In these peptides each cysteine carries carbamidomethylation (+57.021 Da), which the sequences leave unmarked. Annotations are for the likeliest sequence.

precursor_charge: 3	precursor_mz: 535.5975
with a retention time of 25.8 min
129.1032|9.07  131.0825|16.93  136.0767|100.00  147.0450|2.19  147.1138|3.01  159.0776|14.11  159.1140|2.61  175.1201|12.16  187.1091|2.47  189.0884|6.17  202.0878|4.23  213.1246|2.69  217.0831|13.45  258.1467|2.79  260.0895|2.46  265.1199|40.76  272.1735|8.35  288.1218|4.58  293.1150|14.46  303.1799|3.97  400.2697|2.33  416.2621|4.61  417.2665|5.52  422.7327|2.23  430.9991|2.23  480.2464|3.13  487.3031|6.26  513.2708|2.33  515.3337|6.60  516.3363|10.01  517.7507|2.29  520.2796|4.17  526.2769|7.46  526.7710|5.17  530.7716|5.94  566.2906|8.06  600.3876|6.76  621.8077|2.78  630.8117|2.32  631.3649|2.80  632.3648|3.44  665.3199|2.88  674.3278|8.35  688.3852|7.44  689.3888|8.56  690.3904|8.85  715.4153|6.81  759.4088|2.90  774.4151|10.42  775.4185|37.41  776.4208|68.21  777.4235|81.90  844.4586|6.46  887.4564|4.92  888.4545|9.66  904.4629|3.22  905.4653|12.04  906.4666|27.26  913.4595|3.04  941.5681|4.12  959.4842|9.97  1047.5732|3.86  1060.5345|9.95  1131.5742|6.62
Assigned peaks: 175.1201 [y1 +R] | 272.1735 [y2 +P] | 400.2697 [y3 +K] | 487.3031 [y4 +S] | 600.3876 [y5 +L] | 715.4153 [y6 +D] | 844.4586 [y7 +E] | 422.7327 [y7++] | 959.4842 [y8 +D] | 480.2464 [y8++] | 1060.5345 [y9 +T] | 530.7716 [y9++] | 1131.5742 [y10 +A] | 566.2906 [y10++] | 630.8117 [y11++ +E] | 674.3278 [y12++ +S] | 159.0776 [b2 +SA] | 258.1467 [b3 +V] | 621.8077 [y11-H2O++] | 665.3199 [y12-H2O++] | 131.0825 [a2] | 288.1218 [SEA internal]
Putative peptide: SAVSEATDEDLSKPR [99%]
Mods: none | Elemental formula: C65H109N19O28 | Calculated monoisotopic mass: 1603.7689 Da | Precursor error: +1.1 ppm | Matched intensity: 21% | Bonds covered: 13 of 14 | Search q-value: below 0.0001 | Residues the ladder does not order: S1-A2

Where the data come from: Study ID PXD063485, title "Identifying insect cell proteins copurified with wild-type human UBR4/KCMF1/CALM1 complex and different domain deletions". The origin of the sample is Trichoplusia ni. Sample conditions: strain: High Five cells; material: purified recombinant human UBR4/KCMF1/CALM1 complex with copurified insect proteins; extract: HisTrap affinity and size-exclusion purification. The protease here was trypsin. Spectra were recorded on Orbitrap Exploris 480 using HCD fragmentation.